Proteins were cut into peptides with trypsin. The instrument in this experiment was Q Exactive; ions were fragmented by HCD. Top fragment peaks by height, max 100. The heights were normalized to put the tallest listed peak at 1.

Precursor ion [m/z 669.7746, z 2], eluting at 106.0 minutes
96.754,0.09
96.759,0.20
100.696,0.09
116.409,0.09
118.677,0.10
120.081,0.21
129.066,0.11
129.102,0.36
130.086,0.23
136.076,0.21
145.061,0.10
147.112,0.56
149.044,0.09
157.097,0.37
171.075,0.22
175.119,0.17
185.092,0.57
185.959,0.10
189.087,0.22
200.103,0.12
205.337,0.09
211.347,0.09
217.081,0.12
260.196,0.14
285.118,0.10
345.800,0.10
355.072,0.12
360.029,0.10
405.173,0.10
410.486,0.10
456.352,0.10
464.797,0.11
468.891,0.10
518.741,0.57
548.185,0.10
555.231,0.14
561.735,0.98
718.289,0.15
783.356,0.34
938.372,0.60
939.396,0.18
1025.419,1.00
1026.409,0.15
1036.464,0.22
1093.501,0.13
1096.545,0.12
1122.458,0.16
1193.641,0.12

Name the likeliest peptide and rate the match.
{"TDPSGYYC[Carbamidomethyl]GYR": "99%"}

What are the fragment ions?
136.076 (imm(Y)), 175.119 (y1), 189.087 (a2), 217.081 (b2), 405.173 (internal PSGY), 555.231 (y4), 561.735 (y9^2+), 718.289 (y5), 938.372 (y7), 1025.419 (y8), 1122.458 (y9)

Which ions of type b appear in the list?
b2.